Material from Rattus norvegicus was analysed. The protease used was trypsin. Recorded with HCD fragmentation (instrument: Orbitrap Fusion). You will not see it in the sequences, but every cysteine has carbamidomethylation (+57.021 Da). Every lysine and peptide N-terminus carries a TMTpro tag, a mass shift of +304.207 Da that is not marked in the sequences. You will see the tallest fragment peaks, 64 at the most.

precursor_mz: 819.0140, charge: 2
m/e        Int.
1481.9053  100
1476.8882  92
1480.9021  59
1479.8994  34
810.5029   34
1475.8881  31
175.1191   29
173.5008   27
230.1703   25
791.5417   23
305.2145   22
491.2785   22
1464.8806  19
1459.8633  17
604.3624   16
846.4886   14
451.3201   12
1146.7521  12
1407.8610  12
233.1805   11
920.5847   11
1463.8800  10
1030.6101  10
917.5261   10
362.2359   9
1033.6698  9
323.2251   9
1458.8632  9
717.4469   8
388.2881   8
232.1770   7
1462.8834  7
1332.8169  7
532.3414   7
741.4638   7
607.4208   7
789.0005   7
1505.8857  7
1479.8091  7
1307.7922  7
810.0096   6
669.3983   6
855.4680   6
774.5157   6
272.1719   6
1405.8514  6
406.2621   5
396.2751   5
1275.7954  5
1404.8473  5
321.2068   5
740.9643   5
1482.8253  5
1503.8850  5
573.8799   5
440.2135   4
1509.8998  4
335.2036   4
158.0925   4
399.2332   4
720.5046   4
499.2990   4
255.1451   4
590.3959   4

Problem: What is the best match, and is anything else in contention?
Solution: GELLEAIKR - 0.99

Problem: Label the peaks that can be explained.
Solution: y1 at 175.1191; y2 at 607.4208; y3 at 720.5046; y4 at 791.5417; y4++ at 396.2751; y5 at 920.5847; y6 at 1033.6698; y7 at 1146.7521; y7++ at 573.8799; y8 at 1275.7954; b1 at 362.2359; b2 at 491.2785; b3 at 604.3624; b4 at 717.4469; b5 at 846.4886; b6 at 917.5261; b7 at 1030.6101; y1-NH3 at 158.0925; y2-NH3 at 590.3959; y4-NH3 at 774.5157; precursor-H2O++ at 810.0096; precursor-NH3++ at 810.5029; whole tag at 305.2145

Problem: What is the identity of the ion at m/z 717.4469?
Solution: That peak, m/z 717.4469, is b4: the first 4 residues (GELL), charge 1+.

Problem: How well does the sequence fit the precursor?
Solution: The m/z calculates to 819.0157, so the error is -2.1 ppm.